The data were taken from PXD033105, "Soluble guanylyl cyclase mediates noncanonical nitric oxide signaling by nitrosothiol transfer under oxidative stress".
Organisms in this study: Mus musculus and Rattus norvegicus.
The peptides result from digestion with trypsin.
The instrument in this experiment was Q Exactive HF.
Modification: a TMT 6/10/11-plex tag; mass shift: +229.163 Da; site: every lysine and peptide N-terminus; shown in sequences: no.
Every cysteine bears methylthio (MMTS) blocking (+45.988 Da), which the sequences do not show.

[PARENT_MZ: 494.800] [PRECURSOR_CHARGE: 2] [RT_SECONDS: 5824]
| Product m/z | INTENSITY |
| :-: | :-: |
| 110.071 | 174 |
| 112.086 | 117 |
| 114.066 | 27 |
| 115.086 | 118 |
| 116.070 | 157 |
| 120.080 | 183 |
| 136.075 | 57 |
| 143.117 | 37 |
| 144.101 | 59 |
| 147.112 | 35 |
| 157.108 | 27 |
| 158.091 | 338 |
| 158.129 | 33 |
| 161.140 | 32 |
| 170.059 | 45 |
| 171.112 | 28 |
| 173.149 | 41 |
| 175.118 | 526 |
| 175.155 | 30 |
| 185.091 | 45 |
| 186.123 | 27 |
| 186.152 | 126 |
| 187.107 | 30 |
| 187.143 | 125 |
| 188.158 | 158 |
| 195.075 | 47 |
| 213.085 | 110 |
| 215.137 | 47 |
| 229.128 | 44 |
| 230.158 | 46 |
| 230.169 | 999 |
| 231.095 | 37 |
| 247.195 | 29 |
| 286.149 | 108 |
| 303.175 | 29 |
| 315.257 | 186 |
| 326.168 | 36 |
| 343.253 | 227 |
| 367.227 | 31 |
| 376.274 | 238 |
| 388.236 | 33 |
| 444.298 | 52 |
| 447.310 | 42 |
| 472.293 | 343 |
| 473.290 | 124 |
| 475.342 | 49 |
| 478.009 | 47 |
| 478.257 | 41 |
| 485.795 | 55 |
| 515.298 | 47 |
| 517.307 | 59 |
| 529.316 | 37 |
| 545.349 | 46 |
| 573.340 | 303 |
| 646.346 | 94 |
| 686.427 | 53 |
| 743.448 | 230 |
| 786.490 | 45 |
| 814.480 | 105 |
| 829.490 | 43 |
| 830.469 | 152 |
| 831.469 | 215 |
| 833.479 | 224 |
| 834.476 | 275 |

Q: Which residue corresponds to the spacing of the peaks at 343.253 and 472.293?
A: Observed difference: 129.040. Matching residue: glutamate (E). Residue mass: 129.043.

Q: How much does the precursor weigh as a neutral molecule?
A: From (m/z − 1.00728) × 2 we get 987.585 Da.

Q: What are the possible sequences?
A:
#1 LETLGAR - 99%

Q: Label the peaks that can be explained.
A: {"112.086": "R-NH3 immonium", "157.108": "y1-H2O", "158.091": "y1-NH3", "175.118": "y1", "229.128": "y2-NH3", "230.169": "intact tag", "286.149": "y3-NH3", "303.175": "y3", "315.257": "a1", "343.253": "b1", "444.298": "a2", "472.293": "b2", "485.795": "prec-H2O²⁺", "517.307": "y5", "545.349": "a3", "573.340": "b3", "646.346": "y6", "686.427": "b4", "743.448": "b5", "786.490": "a6", "814.480": "b6"}

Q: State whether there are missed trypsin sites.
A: It has none.

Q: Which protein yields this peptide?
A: Kinesin-like protein KIFC1 (Kifc1, Q5XI63, Rattus norvegicus), residues 226 to 232.